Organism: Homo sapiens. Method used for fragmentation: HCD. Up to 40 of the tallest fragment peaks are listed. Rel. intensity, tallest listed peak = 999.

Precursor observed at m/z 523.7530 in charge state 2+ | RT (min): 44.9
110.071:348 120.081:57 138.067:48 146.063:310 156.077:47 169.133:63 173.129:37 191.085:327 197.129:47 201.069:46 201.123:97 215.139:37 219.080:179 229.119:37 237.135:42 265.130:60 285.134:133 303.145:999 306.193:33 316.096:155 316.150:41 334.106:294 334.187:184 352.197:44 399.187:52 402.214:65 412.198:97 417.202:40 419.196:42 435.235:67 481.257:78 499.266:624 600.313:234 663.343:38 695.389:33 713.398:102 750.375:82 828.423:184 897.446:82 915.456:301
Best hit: MSDLTPVHF [very high]
Precursor error: +1.1 ppm
Share of listed intensity explained: 84%
Bond coverage: 7 of 8
Species: Homo sapiens
Measured neutral mass: 1045.491 Da
Residues the ladder does not order: H8-F9
Peak annotations:
110.071 348 imm(H)
120.081 57 imm(F)
138.067 48 unknown
146.063 310 unknown
156.077 47 unknown
169.133 63 internal PV-CO
173.129 37 unknown
191.085 327 a2
197.129 47 internal PV
201.069 46 b2-H2O
201.123 97 internal DL-CO
215.139 37 internal LT
219.080 179 b2
229.119 37 internal DL
237.135 42 internal VH
265.130 60 unknown
285.134 133 y2-H2O
303.145 999 y2
306.193 33 unknown
316.096 155 b3-H2O
316.150 41 internal SDL
334.106 294 b3
334.187 184 internal PVH
352.197 44 unknown
399.187 52 unknown
402.214 65 y3
412.198 97 unknown
417.202 40 unknown
419.196 42 unknown
435.235 67 internal TPVH
481.257 78 y4-H2O
499.266 624 y4
600.313 234 y5
663.343 38 unknown
695.389 33 y6-H2O
713.398 102 y6
750.375 82 unknown
828.423 184 y7
897.446 82 y8-H2O
915.456 301 y8